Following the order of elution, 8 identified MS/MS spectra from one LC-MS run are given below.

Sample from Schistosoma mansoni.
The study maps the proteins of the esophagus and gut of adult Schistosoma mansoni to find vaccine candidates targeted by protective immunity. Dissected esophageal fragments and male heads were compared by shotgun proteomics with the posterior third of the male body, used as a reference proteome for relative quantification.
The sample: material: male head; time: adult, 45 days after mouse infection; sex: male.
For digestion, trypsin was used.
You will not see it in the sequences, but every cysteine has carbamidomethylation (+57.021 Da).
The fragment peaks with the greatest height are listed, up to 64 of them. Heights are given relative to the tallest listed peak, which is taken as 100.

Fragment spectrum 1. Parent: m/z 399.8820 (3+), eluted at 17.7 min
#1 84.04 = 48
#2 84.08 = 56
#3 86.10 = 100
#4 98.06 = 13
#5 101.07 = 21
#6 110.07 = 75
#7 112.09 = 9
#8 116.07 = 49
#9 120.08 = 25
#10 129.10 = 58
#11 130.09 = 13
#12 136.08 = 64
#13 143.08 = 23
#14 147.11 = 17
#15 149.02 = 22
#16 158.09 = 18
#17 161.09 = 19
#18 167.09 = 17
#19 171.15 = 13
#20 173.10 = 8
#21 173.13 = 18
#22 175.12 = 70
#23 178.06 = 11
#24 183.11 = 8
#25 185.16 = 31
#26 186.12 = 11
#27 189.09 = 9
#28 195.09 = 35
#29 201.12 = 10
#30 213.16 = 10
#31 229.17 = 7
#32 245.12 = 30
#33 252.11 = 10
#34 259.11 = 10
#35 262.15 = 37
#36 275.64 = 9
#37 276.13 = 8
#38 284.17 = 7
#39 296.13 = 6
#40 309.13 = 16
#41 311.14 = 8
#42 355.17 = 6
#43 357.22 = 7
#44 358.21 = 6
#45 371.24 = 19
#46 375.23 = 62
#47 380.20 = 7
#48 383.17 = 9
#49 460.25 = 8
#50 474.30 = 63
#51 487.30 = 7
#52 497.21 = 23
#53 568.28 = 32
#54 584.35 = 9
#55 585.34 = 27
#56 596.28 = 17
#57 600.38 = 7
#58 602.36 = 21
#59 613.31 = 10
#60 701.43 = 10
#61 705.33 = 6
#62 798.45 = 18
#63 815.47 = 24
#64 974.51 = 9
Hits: {"STGHNVQVISR": "almost certain, 99%"}
Formula: C49H84N18O17; Mass error: -1.7 ppm; Backbone bonds with an ion: 8 of 10; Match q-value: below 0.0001
Marked peaks: imm. Q-NH3 (84.04); imm. L/I (86.10); imm. Q (101.07); imm. H (110.07); imm. R-NH3 (112.09); y1-NH3 (158.09); a2 (161.09); int(GH-CO) (167.09); int(IS-CO) (173.13); y1 (175.12); int(IS-H2O) (183.11); int(VI-CO) (185.16); b2 (189.09); int(GH) (195.09); int(IS) (201.12); int(VI) (213.16); y2-NH3 (245.12); int(HN) (252.11); y2 (262.15); int(TGH) (296.13); int(GHN) (309.13); a4 (355.17); y3-H2O (357.22); y3-NH3 (358.21); y3 (375.23); b4 (383.17); y4 (474.30); b5 (497.21); a6 (568.28); y5-H2O (584.35); y5-NH3 (585.34); b6 (596.28); y5 (602.36); y6 (701.43); y7-NH3 (798.45); y7 (815.47)

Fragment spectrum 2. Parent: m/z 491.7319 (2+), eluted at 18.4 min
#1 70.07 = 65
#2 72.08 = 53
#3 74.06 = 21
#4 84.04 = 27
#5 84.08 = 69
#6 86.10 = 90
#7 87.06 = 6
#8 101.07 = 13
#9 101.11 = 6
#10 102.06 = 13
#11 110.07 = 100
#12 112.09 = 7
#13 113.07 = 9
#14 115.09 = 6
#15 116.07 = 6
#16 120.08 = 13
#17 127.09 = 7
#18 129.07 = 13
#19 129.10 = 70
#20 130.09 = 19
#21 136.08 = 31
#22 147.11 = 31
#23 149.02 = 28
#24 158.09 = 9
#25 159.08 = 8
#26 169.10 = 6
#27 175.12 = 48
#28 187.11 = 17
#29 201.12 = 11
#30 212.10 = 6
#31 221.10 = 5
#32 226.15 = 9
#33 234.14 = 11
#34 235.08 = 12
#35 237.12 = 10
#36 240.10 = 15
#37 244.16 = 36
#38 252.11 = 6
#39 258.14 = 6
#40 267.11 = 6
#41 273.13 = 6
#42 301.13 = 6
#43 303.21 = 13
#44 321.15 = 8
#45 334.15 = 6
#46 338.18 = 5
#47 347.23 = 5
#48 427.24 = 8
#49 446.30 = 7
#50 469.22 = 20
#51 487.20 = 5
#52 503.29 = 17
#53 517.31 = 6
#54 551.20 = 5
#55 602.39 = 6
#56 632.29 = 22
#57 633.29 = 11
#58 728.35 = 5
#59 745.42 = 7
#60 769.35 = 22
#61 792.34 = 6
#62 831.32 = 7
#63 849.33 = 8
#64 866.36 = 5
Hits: {"VNHYMYR": "almost certain, 99%"}
Formula: C44H63N13O11S; Mass error: +0.2 ppm; Backbone bonds with an ion: 4 of 6; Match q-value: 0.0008; From protein: Tetraspanin (A0A3Q0KDF8)
Marked peaks: imm. V (72.08); imm. N (87.06); imm. H (110.07); imm. R-NH3 (112.09); imm. Y (136.08); y1-NH3 (158.09); y1 (175.12); y2-NH3 (321.15); b3-NH3 (334.15); y2 (338.18); y3 (469.22); y5 (769.35); y6-NH3 (866.36)

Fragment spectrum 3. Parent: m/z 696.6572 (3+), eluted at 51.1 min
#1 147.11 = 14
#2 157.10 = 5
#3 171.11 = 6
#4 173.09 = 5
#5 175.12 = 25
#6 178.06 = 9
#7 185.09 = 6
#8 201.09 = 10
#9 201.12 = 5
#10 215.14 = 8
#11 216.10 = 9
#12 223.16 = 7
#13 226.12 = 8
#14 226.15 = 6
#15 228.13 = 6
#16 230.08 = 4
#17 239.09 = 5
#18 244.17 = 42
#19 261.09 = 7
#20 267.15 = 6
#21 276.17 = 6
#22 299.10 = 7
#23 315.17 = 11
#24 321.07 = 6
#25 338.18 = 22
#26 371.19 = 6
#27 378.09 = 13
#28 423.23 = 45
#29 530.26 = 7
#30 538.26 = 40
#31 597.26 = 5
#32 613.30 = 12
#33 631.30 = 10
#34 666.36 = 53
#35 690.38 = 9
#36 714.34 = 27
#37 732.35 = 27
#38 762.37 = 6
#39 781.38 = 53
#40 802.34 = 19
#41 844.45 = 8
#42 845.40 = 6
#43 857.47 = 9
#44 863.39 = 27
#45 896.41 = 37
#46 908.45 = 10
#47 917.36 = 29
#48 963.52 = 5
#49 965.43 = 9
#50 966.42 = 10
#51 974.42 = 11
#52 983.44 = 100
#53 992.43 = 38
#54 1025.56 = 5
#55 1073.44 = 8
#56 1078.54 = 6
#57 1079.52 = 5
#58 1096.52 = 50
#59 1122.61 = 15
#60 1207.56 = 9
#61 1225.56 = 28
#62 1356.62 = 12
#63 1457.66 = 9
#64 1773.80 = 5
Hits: {"KGESQTTMELSDDKDFTR": "almost certain, 99%"}
Formula: C85H138N24O35S; Mass error: +1.0 ppm; Backbone bonds with an ion: 14 of 17; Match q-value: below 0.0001; From protein: T-complex protein 1 subunit gamma (A0A3Q0KEY1)
Marked peaks: y1 (175.12); int(LS) (201.12); int(SQ) (216.10); int(ME) (261.09); y2 (276.17); b3 (315.17); y3 (423.23); b5 (530.26); y4 (538.26); y10++ (613.30); b6 (631.30); y5 (666.36); b7-H2O (714.34); b7 (732.35); y6 (781.38); b8 (863.39); y7 (896.41); y8-H2O (965.43); y8-NH3 (966.42); b9-H2O (974.42); y8 (983.44); b9 (992.43); y9 (1096.52); y10-H2O (1207.56); y10 (1225.56); y11 (1356.62); y12 (1457.66); y15 (1773.80)

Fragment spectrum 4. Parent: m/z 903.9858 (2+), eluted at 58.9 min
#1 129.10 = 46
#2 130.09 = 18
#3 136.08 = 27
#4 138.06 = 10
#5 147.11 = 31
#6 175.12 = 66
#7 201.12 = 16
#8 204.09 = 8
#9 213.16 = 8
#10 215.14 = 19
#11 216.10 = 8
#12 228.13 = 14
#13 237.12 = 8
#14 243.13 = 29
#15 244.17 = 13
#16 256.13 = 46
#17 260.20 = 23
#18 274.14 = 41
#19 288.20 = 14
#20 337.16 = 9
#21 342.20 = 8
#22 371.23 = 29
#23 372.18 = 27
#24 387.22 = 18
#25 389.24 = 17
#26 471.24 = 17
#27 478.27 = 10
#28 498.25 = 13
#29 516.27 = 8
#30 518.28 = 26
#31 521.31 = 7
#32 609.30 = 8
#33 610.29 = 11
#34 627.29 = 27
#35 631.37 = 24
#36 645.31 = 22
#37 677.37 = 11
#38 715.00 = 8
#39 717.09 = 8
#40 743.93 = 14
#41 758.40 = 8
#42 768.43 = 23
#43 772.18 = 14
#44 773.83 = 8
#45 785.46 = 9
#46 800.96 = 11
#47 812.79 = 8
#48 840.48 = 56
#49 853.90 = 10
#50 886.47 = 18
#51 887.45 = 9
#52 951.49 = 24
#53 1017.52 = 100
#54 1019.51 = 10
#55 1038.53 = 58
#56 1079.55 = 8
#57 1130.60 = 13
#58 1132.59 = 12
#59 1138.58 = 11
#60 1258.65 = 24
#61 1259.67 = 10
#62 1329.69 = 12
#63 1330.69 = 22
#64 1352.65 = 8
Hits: {"LVQHAQIPSSQACIVR": "highly likely, 90%"}
Formula: C77H131N25O23S; Mass error: +0.0 ppm; Backbone bonds with an ion: 6 of 15; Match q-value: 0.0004
Marked peaks: y1 (175.12); b2 (213.16); int(QHA) (337.16); b4 (478.27); b6 (677.37); b14-H2O++ (758.40); y9 (1017.52); y10 (1130.60); y11 (1258.65); y12 (1329.69)

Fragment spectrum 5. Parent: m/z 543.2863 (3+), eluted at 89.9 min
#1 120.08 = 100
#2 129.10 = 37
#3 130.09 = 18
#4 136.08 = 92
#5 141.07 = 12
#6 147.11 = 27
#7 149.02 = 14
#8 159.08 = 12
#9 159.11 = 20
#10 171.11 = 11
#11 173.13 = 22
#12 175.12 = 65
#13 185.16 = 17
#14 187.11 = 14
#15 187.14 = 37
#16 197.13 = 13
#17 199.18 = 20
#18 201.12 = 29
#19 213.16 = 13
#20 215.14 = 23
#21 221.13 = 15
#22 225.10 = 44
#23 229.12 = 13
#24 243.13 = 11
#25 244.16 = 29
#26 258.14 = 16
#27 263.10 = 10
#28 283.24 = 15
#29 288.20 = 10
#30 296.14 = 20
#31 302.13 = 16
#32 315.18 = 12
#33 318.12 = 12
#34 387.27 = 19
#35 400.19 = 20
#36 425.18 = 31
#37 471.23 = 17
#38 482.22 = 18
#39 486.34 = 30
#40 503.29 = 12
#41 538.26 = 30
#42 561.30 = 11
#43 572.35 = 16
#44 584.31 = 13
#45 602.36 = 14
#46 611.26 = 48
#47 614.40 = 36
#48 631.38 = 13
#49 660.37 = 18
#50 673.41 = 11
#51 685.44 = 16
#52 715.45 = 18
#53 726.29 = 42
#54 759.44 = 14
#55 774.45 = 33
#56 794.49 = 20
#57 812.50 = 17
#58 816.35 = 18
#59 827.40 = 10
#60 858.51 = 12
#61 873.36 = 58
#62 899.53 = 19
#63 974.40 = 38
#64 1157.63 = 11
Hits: {"SHAELYDPTQVIVR": "almost certain, 99%"}
Formula: C72H114N20O23; Mass error: +0.3 ppm; Backbone bonds with an ion: 10 of 13; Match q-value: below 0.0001
Marked peaks: imm. Y (136.08); y1 (175.12); b2 (225.10); b3 (296.14); y3 (387.27); b4 (425.18); y4 (486.34); b5 (538.26); y5 (614.40); y6 (715.45); y7-H2O (794.49); y7 (812.50); b7 (816.35)

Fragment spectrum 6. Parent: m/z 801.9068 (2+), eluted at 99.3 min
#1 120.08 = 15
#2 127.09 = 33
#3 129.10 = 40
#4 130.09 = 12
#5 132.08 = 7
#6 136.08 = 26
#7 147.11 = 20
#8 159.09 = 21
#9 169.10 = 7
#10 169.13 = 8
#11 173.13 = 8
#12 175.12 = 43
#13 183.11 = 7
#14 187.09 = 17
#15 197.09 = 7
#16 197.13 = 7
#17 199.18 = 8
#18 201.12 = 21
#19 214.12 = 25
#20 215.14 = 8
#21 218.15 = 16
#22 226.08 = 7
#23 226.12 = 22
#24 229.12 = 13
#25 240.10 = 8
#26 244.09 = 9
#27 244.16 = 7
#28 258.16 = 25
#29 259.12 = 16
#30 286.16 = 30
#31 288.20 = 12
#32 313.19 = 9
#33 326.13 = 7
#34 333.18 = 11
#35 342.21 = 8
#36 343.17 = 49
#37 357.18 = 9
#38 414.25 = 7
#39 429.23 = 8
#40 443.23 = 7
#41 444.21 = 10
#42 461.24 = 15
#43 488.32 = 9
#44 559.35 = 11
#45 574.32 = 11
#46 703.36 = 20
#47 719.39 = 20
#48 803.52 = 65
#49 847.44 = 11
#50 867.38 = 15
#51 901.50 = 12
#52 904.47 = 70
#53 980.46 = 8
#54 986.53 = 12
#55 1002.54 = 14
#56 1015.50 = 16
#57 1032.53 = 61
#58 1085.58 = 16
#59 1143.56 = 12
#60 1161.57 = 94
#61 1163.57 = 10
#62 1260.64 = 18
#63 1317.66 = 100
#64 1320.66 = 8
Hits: {"VWGVEQGQCASIIR": "almost certain, 99%"}
Formula: C69H111N21O21S; Mass error: +0.4 ppm; Backbone bonds with an ion: 11 of 13; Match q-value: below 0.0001; From protein: Pre-mRNA-processing factor 19 (A0A5K4F9L9)
Marked peaks: imm. W (159.09); int(SI-CO) (173.13); y1 (175.12); int(SI-H2O) (183.11); int(SI) (201.12); int(VE) (229.12); a2 (258.16); b2 (286.16); y2 (288.20); b3 (343.17); int(VEQ) (357.18); y4 (488.32); y5 (559.35); y6 (719.39); y7 (847.44); y8 (904.47); y9-NH3 (1015.50); y9 (1032.53); y10-H2O (1143.56); y10 (1161.57); y11 (1260.64); y12 (1317.66)

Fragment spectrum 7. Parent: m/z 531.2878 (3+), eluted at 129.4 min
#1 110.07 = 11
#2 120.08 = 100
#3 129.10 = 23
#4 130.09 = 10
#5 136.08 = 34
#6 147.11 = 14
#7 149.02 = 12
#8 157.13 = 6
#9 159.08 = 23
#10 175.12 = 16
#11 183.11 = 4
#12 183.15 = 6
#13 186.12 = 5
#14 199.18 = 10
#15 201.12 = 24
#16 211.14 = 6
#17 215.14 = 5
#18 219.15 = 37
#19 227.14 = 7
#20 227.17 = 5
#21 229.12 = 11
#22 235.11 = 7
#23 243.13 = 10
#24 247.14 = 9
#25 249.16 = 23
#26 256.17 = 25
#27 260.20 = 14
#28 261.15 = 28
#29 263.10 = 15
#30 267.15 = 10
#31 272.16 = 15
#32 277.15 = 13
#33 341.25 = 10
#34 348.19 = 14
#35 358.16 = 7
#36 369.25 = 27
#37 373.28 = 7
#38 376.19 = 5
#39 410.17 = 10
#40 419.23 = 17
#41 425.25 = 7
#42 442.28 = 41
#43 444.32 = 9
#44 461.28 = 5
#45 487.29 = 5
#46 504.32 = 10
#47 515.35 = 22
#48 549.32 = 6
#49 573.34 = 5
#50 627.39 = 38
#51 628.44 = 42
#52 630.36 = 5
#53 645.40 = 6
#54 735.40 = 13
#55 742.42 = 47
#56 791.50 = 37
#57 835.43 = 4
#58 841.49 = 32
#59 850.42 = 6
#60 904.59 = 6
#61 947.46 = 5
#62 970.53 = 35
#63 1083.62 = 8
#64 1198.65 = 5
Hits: {"VFFDIEVDGKPLGR": "almost certain, 99%"}
Formula: C74H114N18O21; Mass error: +0.6 ppm; Backbone bonds with an ion: 8 of 13; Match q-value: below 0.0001; From protein: Peptidyl-prolyl cis-trans isomerase (G4VFQ0)
Marked peaks: imm. F (120.08); y1 (175.12); a2 (219.15); b2 (247.14); int(DIE) (358.16); int(FDI) (376.19); int(FFD) (410.17); y4-NH3 (425.25); y4 (442.28); y6 (627.39); y7 (742.42); y8 (841.49); b8-H2O (947.46); y9 (970.53); y10 (1083.62)

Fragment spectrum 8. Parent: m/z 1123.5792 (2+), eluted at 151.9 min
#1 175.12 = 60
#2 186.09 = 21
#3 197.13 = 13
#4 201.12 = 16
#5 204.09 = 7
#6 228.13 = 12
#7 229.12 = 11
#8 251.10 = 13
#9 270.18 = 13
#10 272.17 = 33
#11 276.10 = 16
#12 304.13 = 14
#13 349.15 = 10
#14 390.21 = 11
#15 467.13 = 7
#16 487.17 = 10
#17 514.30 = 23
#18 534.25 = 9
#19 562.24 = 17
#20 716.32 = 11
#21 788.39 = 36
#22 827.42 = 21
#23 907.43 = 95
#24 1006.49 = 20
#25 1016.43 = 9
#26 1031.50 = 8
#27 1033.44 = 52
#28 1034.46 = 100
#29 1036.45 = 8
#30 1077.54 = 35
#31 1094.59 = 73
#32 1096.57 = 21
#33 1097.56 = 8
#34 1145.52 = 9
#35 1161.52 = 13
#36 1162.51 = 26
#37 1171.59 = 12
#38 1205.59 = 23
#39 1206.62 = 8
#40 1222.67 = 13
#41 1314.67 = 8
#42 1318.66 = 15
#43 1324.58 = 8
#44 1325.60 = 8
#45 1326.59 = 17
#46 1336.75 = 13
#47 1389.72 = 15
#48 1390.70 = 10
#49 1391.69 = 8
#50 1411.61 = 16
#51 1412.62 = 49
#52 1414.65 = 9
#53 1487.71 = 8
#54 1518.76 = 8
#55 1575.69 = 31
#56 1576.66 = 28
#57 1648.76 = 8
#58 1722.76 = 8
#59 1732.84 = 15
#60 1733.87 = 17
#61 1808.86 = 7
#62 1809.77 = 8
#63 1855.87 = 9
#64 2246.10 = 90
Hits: {"LVGMISQQALQAVPTFNASDR": "highly likely, 90%"}
Formula: C97H160N28O31S; Mass error: -3.9 ppm; Backbone bonds with an ion: 9 of 20; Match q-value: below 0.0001; From protein: Apoptosis inhibitor, putative (G4LV39)
Marked peaks: y1 (175.12); b3 (270.18); b5 (514.30); y8 (907.43); y9 (1006.49); y10 (1077.54); y11 (1205.59); b12-H2O (1222.67); y12 (1318.66); y13 (1389.72); y16 (1732.84)